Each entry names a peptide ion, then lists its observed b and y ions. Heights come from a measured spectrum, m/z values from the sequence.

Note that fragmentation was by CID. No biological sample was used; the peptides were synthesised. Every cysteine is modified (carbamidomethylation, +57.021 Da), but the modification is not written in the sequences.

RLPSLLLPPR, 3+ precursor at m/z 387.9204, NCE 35
175.119 / 10 <y1>,
185.116 / 70 <y3^2+>,
227.642 / 30 <b4^2+>,
241.658 / 130 <y4^2+>,
270.192 / 10 <b2>,
272.172 / 30 <y2>,
284.184 / 10 <b5^2+>,
298.200 / 70 <y5^2+>,
340.726 / 330 <b6^2+>,
369.224 / 999 <y3>,
397.268 / 470 <b7^2+>,
398.258 / 240 <y7^2+>,
454.277 / 20 <b4>,
482.309 / 220 <y4>,
567.361 / 220 <b5>,
595.393 / 20 <y5>,
680.445 / 370 <b6>,
793.529 / 20 <b7>

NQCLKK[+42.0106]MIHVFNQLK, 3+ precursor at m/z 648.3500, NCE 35
243.109 / 150 <b2>,
260.197 / 50 <y2>,
322.663 / 10 <b5^2+>,
325.187 / 10 <y5^2+>,
374.721 / 10 <y6^2+>,
388.255 / 30 <y3>,
403.139 / 110 <b3>,
407.716 / 90 <b6^2+>,
443.251 / 370 <y7^2+>,
473.236 / 50 <b7^2+>,
499.793 / 90 <y8^2+>,
502.298 / 140 <y4>,
516.224 / 90 <b4>,
529.778 / 30 <b8^2+>,
565.313 / 150 <y9^2+>,
598.307 / 450 <b9^2+>,
649.367 / 30 <y5>,
650.366 / 50 <y10^2+>,
714.413 / 340 <y11^2+>,
721.376 / 140 <b11^2+>,
748.435 / 619 <y6>,
770.955 / 430 <y12^2+>,
778.397 / 260 <b12^2+>,
814.424 / 90 <b6>,
842.427 / 599 <b13^2+>,
850.971 / 999 <y13^2+>,
885.494 / 549 <y7>,
898.969 / 440 <b14^2+>,
915.000 / 70 <y14^2+>,
945.464 / 140 <b7>,
998.578 / 120 <y8>,
1058.549 / 250 <b8>,
1129.619 / 30 <y9>,
1294.676 / 10 <b10>,
1299.724 / 20 <y10>,
1441.744 / 20 <b11>

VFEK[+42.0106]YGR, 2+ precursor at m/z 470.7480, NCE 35
175.119 / 10 <y1>,
232.140 / 100 <y2>,
247.144 / 290 <b2>,
347.680 / 100 <y5^2+>,
376.187 / 60 <b3>,
395.204 / 240 <y3>,
421.214 / 270 <y6^2+>,
546.292 / 120 <b4>,
565.309 / 250 <y4>,
694.352 / 999 <y5>,
709.356 / 50 <b5>,
766.377 / 20 <b6>,
841.420 / 80 <y6>